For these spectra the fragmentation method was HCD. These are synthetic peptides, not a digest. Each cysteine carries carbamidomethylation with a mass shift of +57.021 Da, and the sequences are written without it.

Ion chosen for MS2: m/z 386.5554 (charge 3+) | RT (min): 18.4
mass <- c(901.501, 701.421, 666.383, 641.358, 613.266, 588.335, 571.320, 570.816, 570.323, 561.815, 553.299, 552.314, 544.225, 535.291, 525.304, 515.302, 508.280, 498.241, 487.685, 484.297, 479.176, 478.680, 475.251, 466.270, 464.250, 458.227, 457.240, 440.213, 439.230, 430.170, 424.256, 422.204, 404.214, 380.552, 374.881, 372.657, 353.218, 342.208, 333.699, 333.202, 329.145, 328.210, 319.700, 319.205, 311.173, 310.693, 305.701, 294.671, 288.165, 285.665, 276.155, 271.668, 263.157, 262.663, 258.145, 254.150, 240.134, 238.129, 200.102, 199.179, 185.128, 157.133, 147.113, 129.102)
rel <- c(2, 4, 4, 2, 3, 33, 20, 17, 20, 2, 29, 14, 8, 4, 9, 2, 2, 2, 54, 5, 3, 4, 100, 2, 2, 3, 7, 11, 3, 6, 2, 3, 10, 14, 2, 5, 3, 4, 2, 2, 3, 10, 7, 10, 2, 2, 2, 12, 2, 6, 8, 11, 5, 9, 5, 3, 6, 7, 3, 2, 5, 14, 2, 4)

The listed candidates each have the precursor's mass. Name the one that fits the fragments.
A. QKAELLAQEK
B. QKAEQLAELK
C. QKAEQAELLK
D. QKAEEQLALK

Answer: A
How many b and y ions match? 14 for A, 5 for B, 5 for C and 5 for D.

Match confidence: very strong
Marked peaks: 475.251 y(4) | 588.335 y(5) | 553.299 b(5)-NH3 | 570.323 b(5) | 157.133 internal LA-CO | 380.552 p-H2O+++ | 552.314 b(5)-H2O | 294.671 y(5)++ | 440.213 b(4)-NH3 | 404.214 y(3) | 276.155 y(2) | 238.129 y(4)++ | 457.240 b(4) | 285.665 b(5)++ | 240.134 b(2)-NH3 | 185.128 internal LA | 258.145 y(2)-H2O | 666.383 b(6)-NH3 | 701.421 y(6) | 342.208 b(6)++ | 129.102 y(1)-H2O | 439.230 b(4)-H2O | 329.145 internal AQE | 200.102 internal AQ | 458.227 y(4)-NH3 | 147.113 y(1) | 515.302 y(9)++ | 901.501 y(8) | 311.173 b(3)-NH3 | 333.202 b(6)-H2O++